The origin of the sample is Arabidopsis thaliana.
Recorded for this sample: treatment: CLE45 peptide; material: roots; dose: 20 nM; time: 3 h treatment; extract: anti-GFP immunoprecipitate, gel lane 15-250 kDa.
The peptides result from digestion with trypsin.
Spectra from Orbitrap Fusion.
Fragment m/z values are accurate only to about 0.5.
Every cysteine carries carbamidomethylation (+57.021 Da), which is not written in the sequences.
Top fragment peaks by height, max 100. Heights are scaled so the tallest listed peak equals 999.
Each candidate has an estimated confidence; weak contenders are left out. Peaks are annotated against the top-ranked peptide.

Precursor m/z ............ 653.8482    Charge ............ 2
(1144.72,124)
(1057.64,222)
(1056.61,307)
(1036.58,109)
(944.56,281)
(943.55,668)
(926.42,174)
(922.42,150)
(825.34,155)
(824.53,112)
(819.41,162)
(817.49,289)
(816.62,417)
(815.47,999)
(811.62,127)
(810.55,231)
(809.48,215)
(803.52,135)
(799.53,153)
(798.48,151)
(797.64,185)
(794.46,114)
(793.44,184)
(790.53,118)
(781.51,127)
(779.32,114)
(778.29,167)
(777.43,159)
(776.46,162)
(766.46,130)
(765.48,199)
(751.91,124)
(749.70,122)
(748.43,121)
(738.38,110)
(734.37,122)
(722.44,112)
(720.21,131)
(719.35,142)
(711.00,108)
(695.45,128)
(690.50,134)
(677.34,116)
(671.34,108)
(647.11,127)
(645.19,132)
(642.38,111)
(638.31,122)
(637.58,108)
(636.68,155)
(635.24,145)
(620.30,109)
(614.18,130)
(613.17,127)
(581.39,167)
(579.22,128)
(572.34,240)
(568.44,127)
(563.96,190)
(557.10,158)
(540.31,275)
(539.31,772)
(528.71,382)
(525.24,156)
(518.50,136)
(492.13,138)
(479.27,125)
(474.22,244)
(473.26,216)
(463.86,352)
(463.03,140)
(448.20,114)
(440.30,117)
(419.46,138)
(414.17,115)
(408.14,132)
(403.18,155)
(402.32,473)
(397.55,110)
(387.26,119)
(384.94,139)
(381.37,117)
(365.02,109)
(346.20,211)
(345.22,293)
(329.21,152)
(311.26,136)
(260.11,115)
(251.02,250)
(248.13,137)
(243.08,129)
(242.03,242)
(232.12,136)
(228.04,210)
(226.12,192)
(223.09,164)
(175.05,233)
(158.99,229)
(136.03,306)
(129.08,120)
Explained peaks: y1 +R (175.05), y2 +G (232.12), y3 +L (345.22), y4 +F (492.13), y5 +S (579.22), y7 +VS (765.48), b7 (815.47), b2-17 (226.12), b4-17 (525.24), immonium W (158.99), b7 isotope (816.62)
Possible sequences:
* QNLWVSSFLGR (prob. 0.99)
Molecular formula: C60H91N17O16; Theoretical neutral mass: 1305.6830 Da; Matched intensity: 17%; Measured neutral mass: 1305.682 Da